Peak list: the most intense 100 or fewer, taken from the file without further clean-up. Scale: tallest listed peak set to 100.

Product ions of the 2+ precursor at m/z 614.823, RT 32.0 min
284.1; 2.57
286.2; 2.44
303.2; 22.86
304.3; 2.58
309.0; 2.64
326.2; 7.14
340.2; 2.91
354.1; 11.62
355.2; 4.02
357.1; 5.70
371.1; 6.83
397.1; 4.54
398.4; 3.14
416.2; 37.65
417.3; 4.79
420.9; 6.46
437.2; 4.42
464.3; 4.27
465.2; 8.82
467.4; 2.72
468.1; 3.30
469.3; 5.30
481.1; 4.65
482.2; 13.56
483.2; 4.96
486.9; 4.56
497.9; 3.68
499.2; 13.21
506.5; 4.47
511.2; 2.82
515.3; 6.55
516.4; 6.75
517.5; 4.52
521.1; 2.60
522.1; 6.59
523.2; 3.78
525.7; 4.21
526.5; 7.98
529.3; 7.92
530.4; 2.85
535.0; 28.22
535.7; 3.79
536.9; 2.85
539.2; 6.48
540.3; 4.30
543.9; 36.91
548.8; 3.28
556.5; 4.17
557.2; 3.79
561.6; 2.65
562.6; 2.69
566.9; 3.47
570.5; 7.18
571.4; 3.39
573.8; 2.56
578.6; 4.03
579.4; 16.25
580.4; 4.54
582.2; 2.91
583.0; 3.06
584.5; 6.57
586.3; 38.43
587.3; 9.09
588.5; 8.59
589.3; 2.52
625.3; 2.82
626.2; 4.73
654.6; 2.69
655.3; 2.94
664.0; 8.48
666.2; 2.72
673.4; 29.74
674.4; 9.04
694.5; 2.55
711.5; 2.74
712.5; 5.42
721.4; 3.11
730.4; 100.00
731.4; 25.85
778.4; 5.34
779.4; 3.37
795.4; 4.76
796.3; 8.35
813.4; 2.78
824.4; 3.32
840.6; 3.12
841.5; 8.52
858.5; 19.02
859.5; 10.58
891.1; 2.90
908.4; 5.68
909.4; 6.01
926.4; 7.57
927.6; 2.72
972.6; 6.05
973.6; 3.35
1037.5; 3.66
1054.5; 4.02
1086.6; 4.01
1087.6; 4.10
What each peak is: 303.2 y2, 416.2 y3, 529.3 y4, 586.3 y5, 673.4 y6, 730.4 y7, 858.5 y8, 972.6 y9, 1086.6 y11, 543.9 y11^2+, 579.4 y12^2+, 371.1 b5, 499.2 b6, 813.4 b10, 926.4 b11, 1054.5 b12, 841.5 y8-NH3, 535.0 y11-H2O^2+, 354.1 b5-NH3, 481.1 b6-H2O, 482.2 b6-NH3, 539.2 b7-NH3, 625.3 b8-H2O, 626.2 b8-NH3, 795.4 b10-H2O, 796.3 b10-NH3, 908.4 b11-H2O, 909.4 b11-NH3, 1037.5 b12-NH3, 355.2 b5-NH3 isotope, 417.3 y3 isotope, 483.2 b6-NH3 isotope, 530.4 y4 isotope, 587.3 y5 isotope, 674.4 y6 isotope, 731.4 y7 isotope, 859.5 y8 isotope, 927.6 b11 isotope, 973.6 y9 isotope
Proposed sequence: AAGGNQGSGLIQR - 99%
Backbone bonds with an ion: 11 of 12
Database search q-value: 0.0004
Species: Mesomycoplasma hyopneumoniae
Measured neutral mass: 1227.631 Da
Cleavage: one end was not made by the enzyme

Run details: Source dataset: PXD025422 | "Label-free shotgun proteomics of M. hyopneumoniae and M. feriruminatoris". Organisms in this study: Mesomycoplasma hyopneumoniae 232 and Mycoplasma feriruminatoris. Conditions of this sample: strain: 232; material: cells; medium: Hayflick medium without glucose with 0.5% sodium pyruvate; time: 48 h growth. Protease: trypsin. Instrument used: LTQ Orbitrap Velos. Fragmentation used: CID. MS2 resolution: low (0.5 m/z tolerance).